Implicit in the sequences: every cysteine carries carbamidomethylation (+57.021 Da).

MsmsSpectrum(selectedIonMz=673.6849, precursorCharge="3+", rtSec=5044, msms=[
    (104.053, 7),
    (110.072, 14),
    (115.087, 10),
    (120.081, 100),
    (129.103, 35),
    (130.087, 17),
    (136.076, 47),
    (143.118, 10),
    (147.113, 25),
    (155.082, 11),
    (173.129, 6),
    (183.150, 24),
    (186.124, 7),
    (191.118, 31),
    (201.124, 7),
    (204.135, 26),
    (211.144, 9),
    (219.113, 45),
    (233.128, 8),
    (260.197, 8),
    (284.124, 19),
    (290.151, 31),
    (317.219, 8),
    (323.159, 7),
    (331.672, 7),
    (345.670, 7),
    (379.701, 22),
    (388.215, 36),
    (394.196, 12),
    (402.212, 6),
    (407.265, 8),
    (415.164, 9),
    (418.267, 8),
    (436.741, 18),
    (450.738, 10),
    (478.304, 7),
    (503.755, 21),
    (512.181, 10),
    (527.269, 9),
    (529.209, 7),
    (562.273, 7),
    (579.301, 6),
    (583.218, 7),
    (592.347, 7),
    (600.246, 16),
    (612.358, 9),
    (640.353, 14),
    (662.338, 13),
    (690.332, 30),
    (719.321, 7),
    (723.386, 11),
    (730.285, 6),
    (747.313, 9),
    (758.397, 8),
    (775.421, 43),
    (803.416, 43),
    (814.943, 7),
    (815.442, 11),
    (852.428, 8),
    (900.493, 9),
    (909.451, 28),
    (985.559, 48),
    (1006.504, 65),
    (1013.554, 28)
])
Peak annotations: 147.113 is y1 | 260.197 is y2 | 407.265 is y3 | 204.135 is y3^2+ | 478.304 is y4 | 592.347 is y5 | 723.386 is y6 | 852.428 is y7 | 909.451 is y8 | 1006.504 is y9 | 503.755 is y9^2+ | 562.273 is b5 | 690.332 is b6 | 345.670 is b6^2+ | 803.416 is b7 | 402.212 is b7^2+ | 450.738 is b8^2+ | 1013.554 is b9 | 129.103 is y1-H2O | 130.087 is y1-NH3 | 662.338 is a6 | 775.421 is a7 | 985.559 is a9 | 155.082 is PG internal | 183.150 is LP-CO internal | 191.118 is AF-CO internal | 211.144 is LP internal | 219.113 is AF internal | 284.124 is PGE internal | 415.164 is PGEM internal | 529.209 is PGEMN internal | 600.246 is PGEMNA internal | 104.053 is imm(M) | 120.081 is imm(F) | 136.076 is imm(Y)
Plausible peptides:
* YGGRQQLPLPGEMNAFLK - 99%
Mods: none
Molecular formula: C91H143N25O25S
Bond coverage: 13 of 17
Protein: Myosin XVB (Myo15b, I7HPW8)
Location: 2711-2728
Species: Mus musculus
Neutral mass: 2018.033 Da

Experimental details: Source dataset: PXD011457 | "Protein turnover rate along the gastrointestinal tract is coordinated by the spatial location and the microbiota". Sample origin: Mus musculus. Experimental condition: fraction: SAX fraction pH 3. Digested with trypsin. Method used for fragmentation: HCD.